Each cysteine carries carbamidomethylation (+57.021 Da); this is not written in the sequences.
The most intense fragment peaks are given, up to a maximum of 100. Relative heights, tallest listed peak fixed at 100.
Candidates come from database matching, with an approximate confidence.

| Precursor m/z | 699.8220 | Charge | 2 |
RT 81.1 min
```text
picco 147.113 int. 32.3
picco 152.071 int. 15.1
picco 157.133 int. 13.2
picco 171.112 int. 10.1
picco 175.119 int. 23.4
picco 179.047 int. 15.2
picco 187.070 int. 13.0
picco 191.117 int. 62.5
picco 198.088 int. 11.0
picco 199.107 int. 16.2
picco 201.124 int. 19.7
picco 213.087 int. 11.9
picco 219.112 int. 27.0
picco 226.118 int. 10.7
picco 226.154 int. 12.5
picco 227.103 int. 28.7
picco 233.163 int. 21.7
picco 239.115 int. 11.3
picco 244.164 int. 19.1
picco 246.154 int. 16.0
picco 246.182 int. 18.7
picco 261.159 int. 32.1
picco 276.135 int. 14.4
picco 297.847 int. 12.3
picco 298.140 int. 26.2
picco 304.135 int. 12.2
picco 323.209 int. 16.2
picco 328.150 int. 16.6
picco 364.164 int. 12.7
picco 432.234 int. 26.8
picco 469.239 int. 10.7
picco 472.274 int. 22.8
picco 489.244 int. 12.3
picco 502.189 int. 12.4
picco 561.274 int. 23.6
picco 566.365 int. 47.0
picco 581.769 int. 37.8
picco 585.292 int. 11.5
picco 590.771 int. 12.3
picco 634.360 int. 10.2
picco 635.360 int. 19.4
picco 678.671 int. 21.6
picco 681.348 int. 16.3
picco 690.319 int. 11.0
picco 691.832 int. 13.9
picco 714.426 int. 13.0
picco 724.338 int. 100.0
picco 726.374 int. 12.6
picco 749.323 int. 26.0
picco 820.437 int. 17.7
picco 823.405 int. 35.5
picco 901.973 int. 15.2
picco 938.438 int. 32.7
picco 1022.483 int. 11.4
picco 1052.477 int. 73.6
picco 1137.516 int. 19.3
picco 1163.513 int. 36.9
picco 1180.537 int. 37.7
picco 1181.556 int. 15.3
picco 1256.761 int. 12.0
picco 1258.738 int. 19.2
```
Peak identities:
m/z 175.119: y1
m/z 191.117: a2
m/z 219.112: b2
m/z 246.154: y2
m/z 276.135: internal FQ
m/z 432.234: y3
m/z 561.274: y4
m/z 581.769: y9-H2O(2+)
m/z 590.771: y9(2+)
m/z 724.338: y5
m/z 823.405: y6
m/z 938.438: y7
m/z 1052.477: y8
m/z 1163.513: y9-NH3
m/z 1180.537: y9
Peptide: AFQNDVYEWAR (prob. 99%)
PTMs: none
Chemical formula: C64H87N17O19

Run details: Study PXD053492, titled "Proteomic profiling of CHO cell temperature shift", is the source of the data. The sample analysed here came from Cricetulus griseus. Sample details: strain: CHO-K1 (monoclonal antibody producing); material: cells; medium: SFM-II; treatment: temperature shift to 31 °C. The peptides result from digestion with trypsin. Peptides were fragmented with HCD and the spectra were recorded on Orbitrap Eclipse.